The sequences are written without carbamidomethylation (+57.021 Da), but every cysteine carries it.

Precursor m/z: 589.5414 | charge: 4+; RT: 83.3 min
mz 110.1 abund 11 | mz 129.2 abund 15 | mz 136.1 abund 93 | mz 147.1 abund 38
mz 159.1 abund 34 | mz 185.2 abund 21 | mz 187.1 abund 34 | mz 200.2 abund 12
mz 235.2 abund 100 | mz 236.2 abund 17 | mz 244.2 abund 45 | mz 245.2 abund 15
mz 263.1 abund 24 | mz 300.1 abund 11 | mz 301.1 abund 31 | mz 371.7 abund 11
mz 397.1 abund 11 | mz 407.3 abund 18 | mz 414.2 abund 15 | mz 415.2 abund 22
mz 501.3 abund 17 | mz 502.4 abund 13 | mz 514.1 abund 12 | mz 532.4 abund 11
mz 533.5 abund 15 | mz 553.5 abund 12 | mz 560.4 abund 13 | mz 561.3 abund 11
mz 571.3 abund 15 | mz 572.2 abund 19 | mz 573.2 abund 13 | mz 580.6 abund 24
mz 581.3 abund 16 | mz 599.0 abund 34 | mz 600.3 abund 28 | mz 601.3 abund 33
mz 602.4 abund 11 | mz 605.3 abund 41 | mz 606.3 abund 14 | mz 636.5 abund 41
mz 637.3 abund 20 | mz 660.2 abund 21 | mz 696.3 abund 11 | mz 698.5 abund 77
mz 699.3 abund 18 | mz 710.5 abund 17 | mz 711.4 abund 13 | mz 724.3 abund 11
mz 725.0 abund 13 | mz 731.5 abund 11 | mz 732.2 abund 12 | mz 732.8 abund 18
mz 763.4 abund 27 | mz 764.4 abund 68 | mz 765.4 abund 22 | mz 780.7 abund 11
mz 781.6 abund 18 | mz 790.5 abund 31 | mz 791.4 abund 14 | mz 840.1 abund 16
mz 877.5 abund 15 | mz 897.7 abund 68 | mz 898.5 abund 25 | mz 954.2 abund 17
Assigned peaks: 147.1 (y1 +K); 244.2 (y2 +P); 407.3 (y3 +Y); 605.3 (y5 +PT); 710.5 (y12^2); 790.5 (y13^2 +C); 840.1 (y14^2 +V); 897.7 (y15^2 +D); 599.0 (y15^3); 954.2 (y16^2 +I); 636.5 (y16^3); 263.1 (b2 +YV); 601.3 (b10^2); 724.3 (y6-H2O); 235.2 (a2); 698.5 (y18^3 or b12-H2O^2); 110.1 (immonium H); 136.1 (immonium Y); 606.3 (y5 isotope)
Peptide: YVDAIDVCHQVLEAHPTYPK - very high
Modified residues: only the fixed ones | Elemental formula: C106H159N27O32S | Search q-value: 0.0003 | Order taken from the database: Y1-V2, D3-A4, H9-Q10, V11-H15, P16-T17

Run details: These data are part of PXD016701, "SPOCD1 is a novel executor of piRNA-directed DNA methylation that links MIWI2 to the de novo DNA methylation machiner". The sample comes from Mus musculus. Sample conditions: material: foetal testis; time: embryonic day 16.5; genotype: wild type; treatment: benzonase; extract: anti-HA immunoprecipitation. The proteins underwent trypsin digestion. The peptide ions were fragmented by HCD; the mass spectrometer was Orbitrap Fusion Lumos. Fragment m/z values are accurate only to about 0.5.